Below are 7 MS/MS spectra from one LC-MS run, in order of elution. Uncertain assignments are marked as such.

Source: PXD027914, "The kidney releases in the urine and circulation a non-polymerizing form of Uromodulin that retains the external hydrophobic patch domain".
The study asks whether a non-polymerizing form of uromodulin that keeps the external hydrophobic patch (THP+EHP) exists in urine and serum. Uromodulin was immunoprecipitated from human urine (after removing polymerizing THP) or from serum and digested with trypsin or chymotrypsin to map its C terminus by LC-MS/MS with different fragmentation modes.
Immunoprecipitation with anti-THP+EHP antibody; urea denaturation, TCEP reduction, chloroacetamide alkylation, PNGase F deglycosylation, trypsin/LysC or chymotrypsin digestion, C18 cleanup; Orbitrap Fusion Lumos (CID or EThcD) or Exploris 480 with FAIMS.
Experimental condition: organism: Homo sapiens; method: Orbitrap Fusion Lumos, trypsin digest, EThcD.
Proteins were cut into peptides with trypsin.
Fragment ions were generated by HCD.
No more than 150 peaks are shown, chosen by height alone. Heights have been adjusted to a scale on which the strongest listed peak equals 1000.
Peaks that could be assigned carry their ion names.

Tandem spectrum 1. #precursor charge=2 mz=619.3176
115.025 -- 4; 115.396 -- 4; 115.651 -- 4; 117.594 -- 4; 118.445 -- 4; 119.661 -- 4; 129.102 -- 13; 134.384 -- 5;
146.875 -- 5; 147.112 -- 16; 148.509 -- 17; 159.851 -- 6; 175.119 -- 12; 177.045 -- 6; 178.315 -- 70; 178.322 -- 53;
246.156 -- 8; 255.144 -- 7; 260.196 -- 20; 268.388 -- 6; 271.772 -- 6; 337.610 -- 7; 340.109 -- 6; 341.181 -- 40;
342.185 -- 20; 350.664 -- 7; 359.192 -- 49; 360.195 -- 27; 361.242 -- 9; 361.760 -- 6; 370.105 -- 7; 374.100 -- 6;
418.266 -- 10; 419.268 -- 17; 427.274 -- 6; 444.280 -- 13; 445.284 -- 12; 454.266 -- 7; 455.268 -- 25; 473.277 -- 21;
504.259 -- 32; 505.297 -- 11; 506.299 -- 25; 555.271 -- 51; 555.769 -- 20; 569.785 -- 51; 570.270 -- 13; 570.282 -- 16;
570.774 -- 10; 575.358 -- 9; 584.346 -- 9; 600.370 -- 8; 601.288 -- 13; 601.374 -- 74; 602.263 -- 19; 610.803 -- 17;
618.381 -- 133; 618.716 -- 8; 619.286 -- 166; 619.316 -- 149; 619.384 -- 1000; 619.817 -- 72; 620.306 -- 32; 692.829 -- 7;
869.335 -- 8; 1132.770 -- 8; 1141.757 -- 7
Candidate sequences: unknown

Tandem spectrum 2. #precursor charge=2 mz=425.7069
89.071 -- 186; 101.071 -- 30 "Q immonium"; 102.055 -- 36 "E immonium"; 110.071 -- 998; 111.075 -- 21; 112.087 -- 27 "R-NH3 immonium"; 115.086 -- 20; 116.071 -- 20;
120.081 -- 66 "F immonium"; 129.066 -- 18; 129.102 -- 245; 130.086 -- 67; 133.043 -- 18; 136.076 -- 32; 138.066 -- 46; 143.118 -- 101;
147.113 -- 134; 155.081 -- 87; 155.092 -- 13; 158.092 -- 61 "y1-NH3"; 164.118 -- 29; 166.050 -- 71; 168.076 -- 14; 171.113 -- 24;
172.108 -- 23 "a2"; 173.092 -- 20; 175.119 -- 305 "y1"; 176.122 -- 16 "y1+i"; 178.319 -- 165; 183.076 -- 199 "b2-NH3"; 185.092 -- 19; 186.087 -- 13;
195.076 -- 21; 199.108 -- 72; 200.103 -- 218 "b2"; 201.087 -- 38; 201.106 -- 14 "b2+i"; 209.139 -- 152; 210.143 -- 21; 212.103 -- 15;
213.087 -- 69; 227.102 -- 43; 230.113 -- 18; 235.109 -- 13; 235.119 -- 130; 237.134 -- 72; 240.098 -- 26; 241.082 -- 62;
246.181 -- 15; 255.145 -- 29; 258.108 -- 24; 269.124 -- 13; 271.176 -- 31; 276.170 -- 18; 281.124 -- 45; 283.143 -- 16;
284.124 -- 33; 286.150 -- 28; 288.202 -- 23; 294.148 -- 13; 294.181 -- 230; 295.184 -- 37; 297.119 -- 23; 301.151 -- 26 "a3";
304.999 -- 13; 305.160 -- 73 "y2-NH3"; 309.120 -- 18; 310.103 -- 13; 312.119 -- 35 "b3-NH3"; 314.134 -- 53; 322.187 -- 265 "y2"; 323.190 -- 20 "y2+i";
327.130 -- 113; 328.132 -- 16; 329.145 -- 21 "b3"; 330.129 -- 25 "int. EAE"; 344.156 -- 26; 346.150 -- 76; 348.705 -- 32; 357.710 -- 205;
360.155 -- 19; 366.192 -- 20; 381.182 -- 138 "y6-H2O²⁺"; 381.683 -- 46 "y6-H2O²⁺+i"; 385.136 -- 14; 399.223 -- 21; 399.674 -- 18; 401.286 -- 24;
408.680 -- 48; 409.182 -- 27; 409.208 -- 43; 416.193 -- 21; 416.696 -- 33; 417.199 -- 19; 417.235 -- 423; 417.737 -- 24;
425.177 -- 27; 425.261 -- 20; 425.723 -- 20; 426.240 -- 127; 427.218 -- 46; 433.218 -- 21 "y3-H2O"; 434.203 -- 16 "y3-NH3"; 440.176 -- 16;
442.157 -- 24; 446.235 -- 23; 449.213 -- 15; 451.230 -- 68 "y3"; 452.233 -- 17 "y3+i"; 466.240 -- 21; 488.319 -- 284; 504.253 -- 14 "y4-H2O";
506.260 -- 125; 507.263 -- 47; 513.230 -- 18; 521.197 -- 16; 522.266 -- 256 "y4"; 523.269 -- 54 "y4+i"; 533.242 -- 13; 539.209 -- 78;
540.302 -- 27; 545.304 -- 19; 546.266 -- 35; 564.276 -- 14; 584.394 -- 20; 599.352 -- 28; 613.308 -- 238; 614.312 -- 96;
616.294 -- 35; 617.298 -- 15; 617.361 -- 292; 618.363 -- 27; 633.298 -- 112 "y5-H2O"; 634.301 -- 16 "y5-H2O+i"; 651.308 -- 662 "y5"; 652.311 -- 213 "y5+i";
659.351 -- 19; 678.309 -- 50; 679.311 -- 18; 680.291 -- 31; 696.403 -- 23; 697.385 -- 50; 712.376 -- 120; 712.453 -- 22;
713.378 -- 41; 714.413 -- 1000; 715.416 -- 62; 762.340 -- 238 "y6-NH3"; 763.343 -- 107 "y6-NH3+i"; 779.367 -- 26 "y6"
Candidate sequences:
* AQEAEFR (prob. 98%)
Mods: none
Chemical formula: C36H55N11O13
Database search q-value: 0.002

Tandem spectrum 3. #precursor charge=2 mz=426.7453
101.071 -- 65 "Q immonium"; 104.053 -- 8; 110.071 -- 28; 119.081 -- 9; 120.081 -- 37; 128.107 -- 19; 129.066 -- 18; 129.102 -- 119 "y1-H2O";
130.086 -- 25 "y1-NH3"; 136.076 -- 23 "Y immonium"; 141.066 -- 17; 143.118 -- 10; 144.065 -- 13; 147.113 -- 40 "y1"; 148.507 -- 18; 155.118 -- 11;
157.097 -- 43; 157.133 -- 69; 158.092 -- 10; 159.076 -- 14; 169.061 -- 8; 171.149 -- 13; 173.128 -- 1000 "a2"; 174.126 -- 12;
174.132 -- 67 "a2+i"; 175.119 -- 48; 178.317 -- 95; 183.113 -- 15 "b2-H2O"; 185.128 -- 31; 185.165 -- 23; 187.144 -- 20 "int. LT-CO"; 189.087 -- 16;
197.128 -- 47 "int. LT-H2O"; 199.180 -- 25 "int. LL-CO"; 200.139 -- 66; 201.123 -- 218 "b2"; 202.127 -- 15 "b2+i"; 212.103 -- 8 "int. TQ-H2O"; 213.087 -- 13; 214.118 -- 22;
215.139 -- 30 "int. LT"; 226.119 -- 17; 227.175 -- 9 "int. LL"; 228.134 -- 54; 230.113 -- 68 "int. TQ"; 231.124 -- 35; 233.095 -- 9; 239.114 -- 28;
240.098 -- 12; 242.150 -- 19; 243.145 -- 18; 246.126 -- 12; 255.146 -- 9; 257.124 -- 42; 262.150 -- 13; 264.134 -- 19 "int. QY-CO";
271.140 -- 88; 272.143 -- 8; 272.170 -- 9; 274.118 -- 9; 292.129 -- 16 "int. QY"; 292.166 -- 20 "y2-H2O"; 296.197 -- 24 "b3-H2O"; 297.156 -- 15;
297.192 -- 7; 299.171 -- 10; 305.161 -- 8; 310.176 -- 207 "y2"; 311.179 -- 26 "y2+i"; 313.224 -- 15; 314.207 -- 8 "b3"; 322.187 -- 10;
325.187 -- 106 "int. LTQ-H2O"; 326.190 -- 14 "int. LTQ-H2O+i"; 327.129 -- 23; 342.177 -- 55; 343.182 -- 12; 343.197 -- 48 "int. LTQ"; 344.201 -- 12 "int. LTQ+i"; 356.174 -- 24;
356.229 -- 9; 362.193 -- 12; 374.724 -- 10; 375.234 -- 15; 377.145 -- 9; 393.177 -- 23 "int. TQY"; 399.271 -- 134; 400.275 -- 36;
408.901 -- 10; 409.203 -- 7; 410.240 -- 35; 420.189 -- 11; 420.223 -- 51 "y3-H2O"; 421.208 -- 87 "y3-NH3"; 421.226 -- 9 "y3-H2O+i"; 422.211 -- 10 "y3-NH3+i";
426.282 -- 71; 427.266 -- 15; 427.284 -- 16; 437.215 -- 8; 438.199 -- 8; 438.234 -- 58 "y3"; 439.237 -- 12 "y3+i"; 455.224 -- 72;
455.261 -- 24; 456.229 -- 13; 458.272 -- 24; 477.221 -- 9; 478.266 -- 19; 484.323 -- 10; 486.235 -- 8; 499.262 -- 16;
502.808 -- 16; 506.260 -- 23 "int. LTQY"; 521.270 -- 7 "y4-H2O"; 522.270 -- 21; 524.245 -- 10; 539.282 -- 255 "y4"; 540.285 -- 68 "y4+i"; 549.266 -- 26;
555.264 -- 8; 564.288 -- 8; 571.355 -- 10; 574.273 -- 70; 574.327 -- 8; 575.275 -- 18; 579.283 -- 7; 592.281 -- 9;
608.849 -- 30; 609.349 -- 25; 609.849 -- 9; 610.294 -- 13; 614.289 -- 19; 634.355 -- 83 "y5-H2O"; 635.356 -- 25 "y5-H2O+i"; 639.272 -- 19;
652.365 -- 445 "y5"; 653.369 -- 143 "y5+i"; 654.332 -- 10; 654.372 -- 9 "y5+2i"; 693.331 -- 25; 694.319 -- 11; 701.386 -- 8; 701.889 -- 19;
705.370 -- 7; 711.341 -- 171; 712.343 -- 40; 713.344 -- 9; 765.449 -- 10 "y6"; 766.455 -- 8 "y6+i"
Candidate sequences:
* SLLTQYK (prob. 98%)
Mods: none
Chemical formula: C39H65N9O12
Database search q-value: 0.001

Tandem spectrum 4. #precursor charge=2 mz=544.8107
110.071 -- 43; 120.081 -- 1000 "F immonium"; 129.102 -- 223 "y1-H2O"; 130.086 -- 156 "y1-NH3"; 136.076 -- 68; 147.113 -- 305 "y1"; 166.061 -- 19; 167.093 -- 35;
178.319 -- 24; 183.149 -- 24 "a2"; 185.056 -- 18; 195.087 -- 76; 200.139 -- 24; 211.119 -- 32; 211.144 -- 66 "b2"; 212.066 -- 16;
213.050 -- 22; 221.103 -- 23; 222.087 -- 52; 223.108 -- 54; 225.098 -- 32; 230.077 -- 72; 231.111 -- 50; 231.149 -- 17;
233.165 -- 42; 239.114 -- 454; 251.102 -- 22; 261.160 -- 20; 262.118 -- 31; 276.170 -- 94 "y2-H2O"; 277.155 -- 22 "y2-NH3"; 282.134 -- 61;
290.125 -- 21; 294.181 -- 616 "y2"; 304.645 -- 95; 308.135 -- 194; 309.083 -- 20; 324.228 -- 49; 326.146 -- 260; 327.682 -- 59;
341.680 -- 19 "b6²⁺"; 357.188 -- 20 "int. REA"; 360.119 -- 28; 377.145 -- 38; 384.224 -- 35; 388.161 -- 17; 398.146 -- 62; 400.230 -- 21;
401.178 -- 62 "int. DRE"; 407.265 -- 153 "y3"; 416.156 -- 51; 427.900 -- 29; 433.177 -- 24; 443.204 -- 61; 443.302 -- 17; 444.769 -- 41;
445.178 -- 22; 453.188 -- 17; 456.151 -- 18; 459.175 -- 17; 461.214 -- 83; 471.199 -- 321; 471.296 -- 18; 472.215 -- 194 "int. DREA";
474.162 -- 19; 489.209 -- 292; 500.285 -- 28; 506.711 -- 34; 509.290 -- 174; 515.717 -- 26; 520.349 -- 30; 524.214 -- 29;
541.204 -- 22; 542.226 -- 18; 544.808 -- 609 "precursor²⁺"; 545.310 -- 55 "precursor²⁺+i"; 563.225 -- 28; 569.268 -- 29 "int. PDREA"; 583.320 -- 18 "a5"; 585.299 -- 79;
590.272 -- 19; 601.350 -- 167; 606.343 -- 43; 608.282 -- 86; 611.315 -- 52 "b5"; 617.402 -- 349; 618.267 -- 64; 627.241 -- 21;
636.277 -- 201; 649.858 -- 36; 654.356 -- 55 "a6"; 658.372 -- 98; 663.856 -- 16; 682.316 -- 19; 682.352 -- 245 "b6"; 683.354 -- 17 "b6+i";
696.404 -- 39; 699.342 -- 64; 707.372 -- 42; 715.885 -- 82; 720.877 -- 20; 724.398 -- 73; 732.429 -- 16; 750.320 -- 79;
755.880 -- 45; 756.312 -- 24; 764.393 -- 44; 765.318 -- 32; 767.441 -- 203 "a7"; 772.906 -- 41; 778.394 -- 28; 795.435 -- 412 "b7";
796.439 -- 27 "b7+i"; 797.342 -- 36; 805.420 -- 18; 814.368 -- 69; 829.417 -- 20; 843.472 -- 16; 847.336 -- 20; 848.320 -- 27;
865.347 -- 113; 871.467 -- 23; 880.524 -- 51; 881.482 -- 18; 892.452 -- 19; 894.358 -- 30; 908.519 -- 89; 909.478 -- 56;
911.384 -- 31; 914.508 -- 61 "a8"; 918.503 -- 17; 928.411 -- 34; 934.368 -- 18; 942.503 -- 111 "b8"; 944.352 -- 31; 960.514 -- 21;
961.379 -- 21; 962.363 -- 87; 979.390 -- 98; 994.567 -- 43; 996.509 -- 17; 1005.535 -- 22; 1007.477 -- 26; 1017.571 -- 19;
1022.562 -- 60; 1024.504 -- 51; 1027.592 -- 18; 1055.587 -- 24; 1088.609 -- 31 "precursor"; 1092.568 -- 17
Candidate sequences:
* LPDREALFK (prob. 55%)

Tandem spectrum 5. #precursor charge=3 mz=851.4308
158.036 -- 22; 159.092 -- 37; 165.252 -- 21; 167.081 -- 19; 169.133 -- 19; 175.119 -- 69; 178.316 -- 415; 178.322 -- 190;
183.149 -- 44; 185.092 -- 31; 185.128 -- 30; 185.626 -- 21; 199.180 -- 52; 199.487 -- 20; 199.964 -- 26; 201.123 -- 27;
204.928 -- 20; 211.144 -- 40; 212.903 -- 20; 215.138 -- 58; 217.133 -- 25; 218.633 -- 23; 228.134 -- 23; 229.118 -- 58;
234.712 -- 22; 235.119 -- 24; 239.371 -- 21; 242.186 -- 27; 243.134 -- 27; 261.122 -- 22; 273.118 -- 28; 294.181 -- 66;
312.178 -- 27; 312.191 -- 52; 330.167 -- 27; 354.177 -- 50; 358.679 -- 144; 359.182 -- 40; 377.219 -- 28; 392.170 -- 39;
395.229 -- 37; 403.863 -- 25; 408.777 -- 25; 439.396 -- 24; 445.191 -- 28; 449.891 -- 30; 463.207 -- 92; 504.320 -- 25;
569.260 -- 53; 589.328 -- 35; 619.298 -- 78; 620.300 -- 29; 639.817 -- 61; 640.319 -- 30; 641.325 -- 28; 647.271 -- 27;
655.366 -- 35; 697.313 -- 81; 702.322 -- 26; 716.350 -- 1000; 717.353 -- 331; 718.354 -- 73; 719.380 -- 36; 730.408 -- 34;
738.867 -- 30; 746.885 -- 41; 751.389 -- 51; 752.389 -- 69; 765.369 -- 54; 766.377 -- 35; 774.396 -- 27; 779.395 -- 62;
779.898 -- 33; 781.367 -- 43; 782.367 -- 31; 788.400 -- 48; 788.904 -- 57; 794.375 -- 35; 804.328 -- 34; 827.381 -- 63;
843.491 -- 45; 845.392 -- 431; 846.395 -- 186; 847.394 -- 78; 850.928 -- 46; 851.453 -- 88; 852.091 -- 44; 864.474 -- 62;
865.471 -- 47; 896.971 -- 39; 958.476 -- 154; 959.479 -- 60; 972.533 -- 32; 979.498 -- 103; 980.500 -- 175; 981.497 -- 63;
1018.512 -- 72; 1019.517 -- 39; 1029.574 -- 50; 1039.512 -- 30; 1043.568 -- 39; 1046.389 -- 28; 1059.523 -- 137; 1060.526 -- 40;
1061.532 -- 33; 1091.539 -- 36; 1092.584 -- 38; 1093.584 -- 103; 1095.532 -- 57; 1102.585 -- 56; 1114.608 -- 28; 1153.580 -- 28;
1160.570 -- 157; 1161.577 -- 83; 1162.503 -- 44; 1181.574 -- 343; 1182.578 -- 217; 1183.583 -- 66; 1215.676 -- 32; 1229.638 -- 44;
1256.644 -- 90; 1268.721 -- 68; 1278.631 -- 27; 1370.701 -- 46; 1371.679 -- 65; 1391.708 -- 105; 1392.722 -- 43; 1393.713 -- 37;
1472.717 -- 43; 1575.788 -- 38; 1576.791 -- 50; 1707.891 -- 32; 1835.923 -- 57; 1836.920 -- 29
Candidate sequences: unassigned
A peptide near this m/z would explain some peaks: GAGSVLPHPMAYPLTTIEPGVAC[Carbamidomethyl]GR [z=3] - 175.119 is y1; 273.118 is b4; 392.170 is y3; 463.207 is y4; 619.298 is y6; 716.350 is y7; 719.380 is b8; 845.392 is y8; 958.476 is y9; 1018.512 is b11; 1059.523 is y10; 1160.570 is y11; 1181.574 is b12; 1278.631 is b13; 1370.701 is y13; 1391.708 is b14

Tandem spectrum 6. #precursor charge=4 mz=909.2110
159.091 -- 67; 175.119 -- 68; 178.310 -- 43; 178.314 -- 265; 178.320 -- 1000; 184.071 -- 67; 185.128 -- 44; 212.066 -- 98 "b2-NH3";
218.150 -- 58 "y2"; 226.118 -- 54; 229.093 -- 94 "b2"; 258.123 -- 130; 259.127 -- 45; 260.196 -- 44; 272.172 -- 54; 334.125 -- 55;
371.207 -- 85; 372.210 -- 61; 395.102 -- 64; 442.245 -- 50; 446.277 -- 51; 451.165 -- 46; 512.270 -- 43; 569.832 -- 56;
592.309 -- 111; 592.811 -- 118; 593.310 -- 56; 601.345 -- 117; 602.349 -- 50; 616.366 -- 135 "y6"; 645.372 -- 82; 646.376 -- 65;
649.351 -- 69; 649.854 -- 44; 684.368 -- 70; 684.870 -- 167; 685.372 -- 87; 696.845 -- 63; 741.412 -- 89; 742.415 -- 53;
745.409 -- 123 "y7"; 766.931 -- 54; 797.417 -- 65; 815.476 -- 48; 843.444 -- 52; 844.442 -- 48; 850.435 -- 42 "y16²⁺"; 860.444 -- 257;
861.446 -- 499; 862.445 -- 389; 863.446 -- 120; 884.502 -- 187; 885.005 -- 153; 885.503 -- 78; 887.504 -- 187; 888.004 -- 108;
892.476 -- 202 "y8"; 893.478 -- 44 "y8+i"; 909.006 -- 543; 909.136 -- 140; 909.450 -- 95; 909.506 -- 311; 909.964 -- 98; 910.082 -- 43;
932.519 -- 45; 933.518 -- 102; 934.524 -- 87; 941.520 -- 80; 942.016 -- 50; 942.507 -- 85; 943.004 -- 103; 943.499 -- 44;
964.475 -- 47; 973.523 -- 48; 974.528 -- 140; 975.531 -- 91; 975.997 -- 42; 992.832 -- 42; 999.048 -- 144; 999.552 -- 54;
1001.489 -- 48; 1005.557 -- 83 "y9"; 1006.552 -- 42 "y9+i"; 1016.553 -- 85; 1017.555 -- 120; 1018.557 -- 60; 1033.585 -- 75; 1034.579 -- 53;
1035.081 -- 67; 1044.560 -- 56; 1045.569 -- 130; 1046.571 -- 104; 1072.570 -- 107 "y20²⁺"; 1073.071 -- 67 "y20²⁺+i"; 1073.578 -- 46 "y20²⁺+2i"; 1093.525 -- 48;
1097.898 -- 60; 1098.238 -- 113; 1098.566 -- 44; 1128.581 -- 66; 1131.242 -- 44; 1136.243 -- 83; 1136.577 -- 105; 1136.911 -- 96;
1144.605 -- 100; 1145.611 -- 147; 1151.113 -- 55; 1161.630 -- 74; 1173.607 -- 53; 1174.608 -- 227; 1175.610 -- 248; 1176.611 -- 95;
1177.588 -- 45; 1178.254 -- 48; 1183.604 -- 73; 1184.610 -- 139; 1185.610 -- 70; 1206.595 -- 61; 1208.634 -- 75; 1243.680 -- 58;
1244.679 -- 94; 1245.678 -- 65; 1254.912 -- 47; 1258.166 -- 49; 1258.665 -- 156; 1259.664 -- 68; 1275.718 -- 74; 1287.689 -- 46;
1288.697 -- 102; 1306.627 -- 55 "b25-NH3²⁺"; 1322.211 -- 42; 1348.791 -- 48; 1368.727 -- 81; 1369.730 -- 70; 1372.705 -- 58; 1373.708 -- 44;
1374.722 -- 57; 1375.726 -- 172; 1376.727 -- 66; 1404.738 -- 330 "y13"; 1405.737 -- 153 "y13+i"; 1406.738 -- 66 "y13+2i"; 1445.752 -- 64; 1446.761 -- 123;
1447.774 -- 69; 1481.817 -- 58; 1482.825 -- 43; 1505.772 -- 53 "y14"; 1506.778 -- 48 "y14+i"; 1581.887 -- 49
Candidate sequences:
* NNDGSFDELKVDGVFIAIGHTPNTSLFEGVLEAK (prob. 90%)
Mods: none
Chemical formula: C162H249N41O54
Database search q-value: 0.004
Likely interfering peptide: RYPLAPLENEIALVQSNGIAQWLK [z=3] - 260.196 is y2; 446.277 is y3; 601.345 is b5; 645.372 is y5; 815.476 is y7; 1016.553 is y9; 1144.605 is y10; 1183.604 is b10; 1243.680 is y11

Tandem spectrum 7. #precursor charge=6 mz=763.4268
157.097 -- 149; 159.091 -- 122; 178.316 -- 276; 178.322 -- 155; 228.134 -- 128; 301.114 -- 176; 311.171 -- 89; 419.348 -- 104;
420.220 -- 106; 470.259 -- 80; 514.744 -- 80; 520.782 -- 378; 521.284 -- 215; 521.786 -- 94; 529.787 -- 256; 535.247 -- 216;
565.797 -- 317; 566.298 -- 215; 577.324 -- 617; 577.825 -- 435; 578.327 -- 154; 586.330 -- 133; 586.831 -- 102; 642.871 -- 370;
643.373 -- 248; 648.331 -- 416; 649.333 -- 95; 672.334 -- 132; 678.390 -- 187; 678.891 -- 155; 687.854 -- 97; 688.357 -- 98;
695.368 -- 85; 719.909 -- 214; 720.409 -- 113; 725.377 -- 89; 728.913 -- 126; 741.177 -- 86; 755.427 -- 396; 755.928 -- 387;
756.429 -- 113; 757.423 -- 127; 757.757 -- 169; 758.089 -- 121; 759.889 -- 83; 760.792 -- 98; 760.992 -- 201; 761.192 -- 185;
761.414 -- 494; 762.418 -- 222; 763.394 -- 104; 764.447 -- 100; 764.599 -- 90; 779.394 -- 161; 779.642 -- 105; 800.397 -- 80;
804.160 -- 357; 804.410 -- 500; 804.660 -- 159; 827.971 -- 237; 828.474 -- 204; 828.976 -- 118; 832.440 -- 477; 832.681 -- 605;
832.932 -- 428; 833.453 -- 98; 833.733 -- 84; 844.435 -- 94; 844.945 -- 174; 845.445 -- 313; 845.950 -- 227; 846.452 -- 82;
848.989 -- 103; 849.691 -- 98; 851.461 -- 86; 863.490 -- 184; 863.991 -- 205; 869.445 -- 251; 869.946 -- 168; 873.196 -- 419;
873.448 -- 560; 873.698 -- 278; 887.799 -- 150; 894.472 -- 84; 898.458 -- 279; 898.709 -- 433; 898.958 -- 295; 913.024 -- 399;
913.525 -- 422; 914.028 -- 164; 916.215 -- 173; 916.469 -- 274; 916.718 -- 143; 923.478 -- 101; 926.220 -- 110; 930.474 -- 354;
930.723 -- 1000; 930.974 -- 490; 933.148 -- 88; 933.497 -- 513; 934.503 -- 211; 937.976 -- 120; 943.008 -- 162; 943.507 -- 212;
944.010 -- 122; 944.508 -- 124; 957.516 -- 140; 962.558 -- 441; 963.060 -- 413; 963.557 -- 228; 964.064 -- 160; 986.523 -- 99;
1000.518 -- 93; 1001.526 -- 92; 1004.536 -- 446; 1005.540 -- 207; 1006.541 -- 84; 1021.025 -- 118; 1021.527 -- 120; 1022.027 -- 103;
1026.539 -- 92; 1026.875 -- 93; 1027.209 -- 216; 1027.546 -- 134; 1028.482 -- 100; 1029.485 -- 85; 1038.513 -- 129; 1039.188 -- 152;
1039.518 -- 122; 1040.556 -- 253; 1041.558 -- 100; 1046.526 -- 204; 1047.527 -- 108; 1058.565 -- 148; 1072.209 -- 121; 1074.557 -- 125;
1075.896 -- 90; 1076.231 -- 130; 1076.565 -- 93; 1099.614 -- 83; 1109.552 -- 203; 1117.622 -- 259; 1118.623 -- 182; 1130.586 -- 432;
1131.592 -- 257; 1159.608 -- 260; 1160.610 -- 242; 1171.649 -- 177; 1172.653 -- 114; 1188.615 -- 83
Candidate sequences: none found